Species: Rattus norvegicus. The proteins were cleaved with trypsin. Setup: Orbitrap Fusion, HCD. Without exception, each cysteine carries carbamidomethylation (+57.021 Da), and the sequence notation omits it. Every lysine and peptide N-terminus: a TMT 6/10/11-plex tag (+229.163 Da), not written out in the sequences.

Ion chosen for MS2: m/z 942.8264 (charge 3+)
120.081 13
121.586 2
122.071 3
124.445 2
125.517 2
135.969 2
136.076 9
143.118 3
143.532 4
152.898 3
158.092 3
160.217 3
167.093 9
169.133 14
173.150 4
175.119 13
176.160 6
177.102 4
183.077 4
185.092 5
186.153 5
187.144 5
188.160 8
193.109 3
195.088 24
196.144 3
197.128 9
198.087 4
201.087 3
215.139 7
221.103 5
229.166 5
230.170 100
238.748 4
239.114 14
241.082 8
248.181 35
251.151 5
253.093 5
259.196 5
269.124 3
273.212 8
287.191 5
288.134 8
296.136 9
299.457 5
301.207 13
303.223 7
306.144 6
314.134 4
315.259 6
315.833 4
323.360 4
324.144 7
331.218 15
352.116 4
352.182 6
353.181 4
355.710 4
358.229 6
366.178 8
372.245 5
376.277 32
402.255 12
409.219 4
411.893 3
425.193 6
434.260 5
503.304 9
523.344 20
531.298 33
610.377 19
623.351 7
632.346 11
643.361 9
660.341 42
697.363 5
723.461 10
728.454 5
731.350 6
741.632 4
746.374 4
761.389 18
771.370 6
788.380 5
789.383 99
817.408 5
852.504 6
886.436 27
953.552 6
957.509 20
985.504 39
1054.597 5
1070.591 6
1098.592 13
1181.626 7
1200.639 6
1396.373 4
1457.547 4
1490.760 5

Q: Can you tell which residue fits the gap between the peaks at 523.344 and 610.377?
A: Gap 87.033: serine (S), residue mass 87.032.

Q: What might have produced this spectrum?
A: TAEEEPVITHGFTMTTEISFK, near certain

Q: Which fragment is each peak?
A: 120.081 immonium F, 167.093 internal-HG-CO, 169.133 internal-PV-CO, 183.077 internal-AE-H2O, 187.144 internal-IT-CO, 195.088 internal-HG, 197.128 internal-PV, 201.087 internal-AE, 215.139 internal-IT, 221.103 internal-TH-H2O, 230.170 cleaved tag, 239.114 internal-TH, 288.134 internal-GFT-H2O, 296.136 internal-THG, 303.223 a1, 306.144 internal-GFT, 331.218 b1, 376.277 y1, 402.255 b2, 409.219 internal-ITHG, 503.304 a3, 523.344 y2, 531.298 b3, 610.377 y3, 632.346 a4, 660.341 b4, 697.363 b11^2+, 723.461 y4, 761.389 a5, 771.370 b5-H2O, 789.383 b5, 852.504 y5, 886.436 b6, 953.552 y6, 957.509 a7, 985.504 b7, 1054.597 y7, 1070.591 a8, 1098.592 b8, 1181.626 b9-H2O

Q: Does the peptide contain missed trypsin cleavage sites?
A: There are none.

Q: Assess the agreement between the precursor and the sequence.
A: Calculated m/z 942.8260 implies an error of +0.4 ppm.

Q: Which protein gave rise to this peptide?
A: 1-phosphatidylinositol 4,5-bisphosphate phosphodiesterase beta-1 (Plcb1, P10687), residues 369 to 389.